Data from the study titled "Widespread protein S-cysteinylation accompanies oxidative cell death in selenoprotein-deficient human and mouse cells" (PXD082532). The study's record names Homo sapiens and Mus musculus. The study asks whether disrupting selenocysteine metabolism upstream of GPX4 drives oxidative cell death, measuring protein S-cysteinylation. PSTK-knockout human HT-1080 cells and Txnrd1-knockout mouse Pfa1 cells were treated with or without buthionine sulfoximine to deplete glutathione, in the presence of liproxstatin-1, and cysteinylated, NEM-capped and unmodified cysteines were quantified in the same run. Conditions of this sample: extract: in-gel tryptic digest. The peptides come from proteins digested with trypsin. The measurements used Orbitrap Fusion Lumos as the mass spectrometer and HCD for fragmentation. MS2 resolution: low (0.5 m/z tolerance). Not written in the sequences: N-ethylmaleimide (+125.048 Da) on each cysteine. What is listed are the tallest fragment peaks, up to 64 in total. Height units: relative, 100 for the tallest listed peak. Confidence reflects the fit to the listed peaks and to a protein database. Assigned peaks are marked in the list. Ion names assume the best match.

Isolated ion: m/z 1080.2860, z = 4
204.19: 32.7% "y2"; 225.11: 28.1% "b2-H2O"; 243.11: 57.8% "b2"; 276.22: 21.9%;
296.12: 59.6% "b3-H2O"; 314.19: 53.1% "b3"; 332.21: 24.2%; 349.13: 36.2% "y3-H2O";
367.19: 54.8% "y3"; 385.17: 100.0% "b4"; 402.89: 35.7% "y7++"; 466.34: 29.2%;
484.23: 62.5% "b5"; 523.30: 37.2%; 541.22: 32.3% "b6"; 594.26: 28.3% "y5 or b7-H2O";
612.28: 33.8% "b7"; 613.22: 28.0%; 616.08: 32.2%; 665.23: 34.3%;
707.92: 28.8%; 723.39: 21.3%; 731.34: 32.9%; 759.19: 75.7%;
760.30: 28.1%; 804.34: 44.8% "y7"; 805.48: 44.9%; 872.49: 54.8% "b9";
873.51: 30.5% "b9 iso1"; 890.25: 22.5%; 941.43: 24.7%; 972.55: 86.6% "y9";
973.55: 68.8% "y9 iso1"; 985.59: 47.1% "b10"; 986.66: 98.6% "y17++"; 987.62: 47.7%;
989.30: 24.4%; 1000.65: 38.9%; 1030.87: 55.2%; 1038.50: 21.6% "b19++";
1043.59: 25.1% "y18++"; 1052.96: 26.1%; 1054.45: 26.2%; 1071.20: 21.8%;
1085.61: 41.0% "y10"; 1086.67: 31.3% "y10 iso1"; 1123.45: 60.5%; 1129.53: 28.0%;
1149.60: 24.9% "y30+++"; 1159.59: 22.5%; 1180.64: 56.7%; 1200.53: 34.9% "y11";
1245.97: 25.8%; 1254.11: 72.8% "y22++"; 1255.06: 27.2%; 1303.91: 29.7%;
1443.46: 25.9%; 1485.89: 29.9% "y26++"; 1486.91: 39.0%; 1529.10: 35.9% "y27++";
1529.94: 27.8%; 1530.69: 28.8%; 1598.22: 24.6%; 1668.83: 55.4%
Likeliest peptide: (+42.01)-EAAAVGAFLIYISSDYVFDGTNPPYREEDIPAPLNLYGK
Certainty: 85%
Next best: none found
Modified residues: acetylation on the N-terminus | Elemental formula: C200H293N45O62 | Monoisotopic mass: 4317.1158 Da | Error: -0.2 ppm | Intensity explained: 54% | Backbone bonds with an ion: 20 of 38 | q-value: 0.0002 | Order taken from the database: E1-A2, F8-L9, Y11-I12, S14-V17, F18-D19, G20-T21, P23-E28, P31-A32, P33-L36, G38-K39